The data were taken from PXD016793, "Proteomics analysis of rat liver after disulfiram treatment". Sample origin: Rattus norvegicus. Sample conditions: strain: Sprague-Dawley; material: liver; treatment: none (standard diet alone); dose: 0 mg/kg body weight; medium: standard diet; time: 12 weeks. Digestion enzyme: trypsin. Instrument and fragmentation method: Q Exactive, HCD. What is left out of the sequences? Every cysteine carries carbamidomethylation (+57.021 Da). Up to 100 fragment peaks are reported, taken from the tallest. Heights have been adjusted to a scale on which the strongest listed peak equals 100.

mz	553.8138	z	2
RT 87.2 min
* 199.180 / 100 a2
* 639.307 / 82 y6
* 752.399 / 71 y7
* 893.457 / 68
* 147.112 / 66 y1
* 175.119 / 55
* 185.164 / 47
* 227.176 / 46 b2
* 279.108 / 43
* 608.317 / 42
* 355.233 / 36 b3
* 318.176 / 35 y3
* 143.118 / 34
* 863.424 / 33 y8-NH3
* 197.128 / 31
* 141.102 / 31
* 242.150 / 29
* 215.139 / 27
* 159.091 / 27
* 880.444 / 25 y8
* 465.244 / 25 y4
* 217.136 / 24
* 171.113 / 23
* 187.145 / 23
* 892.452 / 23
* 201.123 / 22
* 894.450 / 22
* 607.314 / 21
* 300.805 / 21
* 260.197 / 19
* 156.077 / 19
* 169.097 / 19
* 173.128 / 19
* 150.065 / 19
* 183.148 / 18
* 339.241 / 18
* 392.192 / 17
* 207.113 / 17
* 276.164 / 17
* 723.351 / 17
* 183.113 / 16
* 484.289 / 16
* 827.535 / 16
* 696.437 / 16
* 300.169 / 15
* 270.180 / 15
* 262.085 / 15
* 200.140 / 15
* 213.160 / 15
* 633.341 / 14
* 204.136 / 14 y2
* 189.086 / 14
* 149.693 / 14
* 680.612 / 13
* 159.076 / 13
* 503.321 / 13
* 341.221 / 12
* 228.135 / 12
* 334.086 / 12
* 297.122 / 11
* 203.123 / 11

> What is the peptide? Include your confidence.
1. LLQISSFNGK (99%)